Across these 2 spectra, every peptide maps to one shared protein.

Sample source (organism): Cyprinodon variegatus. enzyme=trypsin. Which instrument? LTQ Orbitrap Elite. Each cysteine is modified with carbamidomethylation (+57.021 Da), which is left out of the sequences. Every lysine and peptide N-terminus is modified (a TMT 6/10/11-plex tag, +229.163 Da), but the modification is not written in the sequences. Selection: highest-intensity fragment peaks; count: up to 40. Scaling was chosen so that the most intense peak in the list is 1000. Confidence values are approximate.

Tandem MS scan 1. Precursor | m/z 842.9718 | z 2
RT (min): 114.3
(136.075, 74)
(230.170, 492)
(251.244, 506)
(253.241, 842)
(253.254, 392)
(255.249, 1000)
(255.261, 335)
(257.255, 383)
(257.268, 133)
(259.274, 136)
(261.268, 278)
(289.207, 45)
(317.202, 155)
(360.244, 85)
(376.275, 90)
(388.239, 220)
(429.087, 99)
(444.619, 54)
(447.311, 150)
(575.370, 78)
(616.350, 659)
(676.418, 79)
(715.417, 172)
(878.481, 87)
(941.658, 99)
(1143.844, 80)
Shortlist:
1) SAIDVYMTQAK, probability 99%
Ion assignments: b4+ at 616.350; tag ion at 230.170; b2+ at 388.239; b5+ at 715.417; b1+ at 317.202; y2+ at 447.311; y1+ at 376.275; b6+ at 878.481; a2+ at 360.244; y4+ at 676.418; y3+ at 575.370; imm. Y at 136.075; a1+ at 289.207

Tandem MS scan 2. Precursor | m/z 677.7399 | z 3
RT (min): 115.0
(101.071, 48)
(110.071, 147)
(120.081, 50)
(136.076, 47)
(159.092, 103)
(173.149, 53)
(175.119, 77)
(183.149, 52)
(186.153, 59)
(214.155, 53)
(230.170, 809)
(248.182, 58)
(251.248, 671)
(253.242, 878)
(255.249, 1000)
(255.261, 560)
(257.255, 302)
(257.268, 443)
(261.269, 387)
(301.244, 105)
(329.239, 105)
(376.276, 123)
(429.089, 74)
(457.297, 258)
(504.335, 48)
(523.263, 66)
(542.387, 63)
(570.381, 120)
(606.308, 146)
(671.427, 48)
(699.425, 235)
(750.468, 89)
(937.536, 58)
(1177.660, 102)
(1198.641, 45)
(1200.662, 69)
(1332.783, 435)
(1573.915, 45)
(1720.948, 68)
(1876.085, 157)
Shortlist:
1) VQLEPIIKEYNAR, probability 99%
Ion assignments: tag ion at 230.170; y9+ at 1332.783; b2+ at 457.297; b4+ at 699.425; b3+ at 570.381; a1+ at 301.244; b1+ at 329.239; y1+ at 175.119; y4+ at 523.263; a3+ at 542.387; imm. Q at 101.071; a4+ at 671.427; imm. Y at 136.076

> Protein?
Apolipoprotein A-Ib (A0A3Q2D4Y7).

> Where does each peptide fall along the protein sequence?
SAIDVYMTQAK (34-44), VQLEPIIKEYNAR (137-149).

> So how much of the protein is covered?
Out of 263 residues, 24; that is 9%.